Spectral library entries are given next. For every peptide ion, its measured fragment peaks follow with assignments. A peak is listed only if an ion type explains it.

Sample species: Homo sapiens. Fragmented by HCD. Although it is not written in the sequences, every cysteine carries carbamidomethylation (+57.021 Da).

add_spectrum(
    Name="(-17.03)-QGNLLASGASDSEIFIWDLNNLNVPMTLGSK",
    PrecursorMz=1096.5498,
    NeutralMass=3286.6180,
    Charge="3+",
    ms2={
    120.081: (3, "imm(F)"),
    129.103: (6, "y1-H2O+"),
    147.113: (3, "y1+"),
    159.092: (3, "imm(W)"),
    228.134: (6, "NL internal"),
    234.146: (2, "y2+"),
    283.104: (41, "b3+"),
    291.167: (18, "y3+"),
    368.194: (45, "a4+"),
    396.189: (83, "b4+"),
    404.251: (10, "y4+"),
    481.275: (12, "a5+"),
    505.298: (11, "y5+"),
    509.273: (52, "b5+"),
    580.311: (28, "b6+"),
    706.351: (3, "b8-H2O+"),
    715.377: (6, "y7-H2O+"),
    733.393: (100, "y7+"),
    795.400: (8, "b9+"),
    832.463: (13, "y8+"),
    946.506: (20, "y9+"),
    1059.588: (3, "y10+"),
    1173.624: (8, "y11+"),
    1287.663: (12, "y12+"),
    1400.745: (8, "y13+"),
    1684.833: (3, "y15-NH3+"),
    1814.963: (5, "y16+")
}
)
How sure: very strong

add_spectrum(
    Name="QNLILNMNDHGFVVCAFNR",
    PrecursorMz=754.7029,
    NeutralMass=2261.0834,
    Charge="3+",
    ms2={
    101.072: (26, "a1+"),
    104.054: (10, "imm(M)"),
    110.072: (38, "imm(H)"),
    120.081: (46, "imm(F)"),
    133.043: (15, "imm(C(cam))"),
    175.119: (21, "y1+"),
    225.099: (19, "b2-H2O+"),
    226.083: (22, "b2-NH3+"),
    228.135: (13, "NL internal"),
    243.110: (41, "b2+"),
    338.182: (16, "b3-H2O+"),
    339.167: (43, "b3-NH3+"),
    356.194: (38, "b3+"),
    452.253: (22, "b4-NH3+"),
    507.269: (10, "y4+"),
    603.797: (11, "y10++"),
    667.299: (27, "y5+"),
    690.332: (9, "b12-H2O++"),
    718.327: (13, "y12++"),
    748.699: (56, "precursor-H2O+++"),
    749.034: (86, "precursor-NH3+++"),
    766.365: (32, "y6+"),
    783.852: (16, "y13++"),
    784.349: (19, "y13++ isotope"),
    832.355: (12, "y14-NH3++"),
    840.873: (51, "y14++"),
    865.438: (21, "y7+"),
    888.904: (15, "y15-NH3++"),
    897.416: (100, "y15++"),
    953.958: (43, "y16++"),
    1010.498: (21, "y17++"),
    1069.527: (36, "y9+"),
    1206.589: (11, "y10+")
}
)
How sure: very strong

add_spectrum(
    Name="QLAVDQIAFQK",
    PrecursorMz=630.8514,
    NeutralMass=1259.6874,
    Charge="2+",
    ms2={
    120.081: (38, "imm(F)"),
    129.102: (13, "y1-H2O+"),
    147.113: (17, "y1+"),
    214.155: (74, "a2+"),
    224.140: (22, "b2-H2O+"),
    242.150: (29, "b2+"),
    244.093: (19, "DQ internal"),
    257.161: (17, "y2-H2O+"),
    258.144: (34, "y2-NH3+"),
    275.172: (21, "y2+"),
    276.134: (12, "FQ internal"),
    295.176: (21, "b3-H2O+"),
    296.160: (28, "b3-NH3+"),
    313.187: (29, "b3+"),
    357.178: (19, "DQI internal"),
    395.229: (13, "b4-NH3+"),
    422.239: (42, "y3+"),
    428.214: (12, "DQIA internal"),
    493.277: (69, "y4+"),
    509.274: (32, "b5-H2O+"),
    510.260: (15, "b5-NH3+"),
    527.282: (13, "b5+"),
    606.362: (27, "y5+"),
    621.846: (76, "precursor-H2O++"),
    637.329: (23, "b6-H2O+"),
    717.391: (25, "y6-NH3+"),
    734.424: (33, "y6+"),
    821.451: (25, "b8-H2O+"),
    832.419: (11, "y7-NH3+"),
    849.446: (100, "y7+"),
    948.516: (45, "y8+"),
    968.514: (17, "b9-H2O+"),
    1019.552: (84, "y9+")
}
)
How sure: very strong

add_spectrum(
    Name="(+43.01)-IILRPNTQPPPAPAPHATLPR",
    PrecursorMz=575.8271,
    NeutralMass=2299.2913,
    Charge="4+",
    ms2={
    195.112: (9, "PP internal"),
    199.180: (9, "IL-CO internal"),
    227.175: (7, "IL internal"),
    266.150: (9, "PPA internal"),
    270.180: (13, "b2+"),
    363.201: (9, "PPPA internal"),
    396.229: (24, "y7++"),
    408.898: (19, "y12+++"),
    441.250: (32, "y13+++"),
    480.274: (36, "y9++"),
    515.795: (9, "y10++"),
    531.294: (6, "PPPAPA internal"),
    539.368: (8, "b4+"),
    555.799: (16, "y11-NH3++"),
    557.339: (28, "y5+"),
    564.319: (28, "y11++"),
    612.844: (100, "y12++"),
    661.370: (57, "y13++"),
    677.711: (7, "y19+++"),
    791.451: (27, "y7+"),
    851.509: (9, "b7+"),
    951.574: (14, "a8+"),
    959.540: (36, "y9+"),
    979.566: (34, "b8+"),
    1030.572: (7, "y10+"),
    1127.629: (29, "y11+")
}
)
How sure: very strong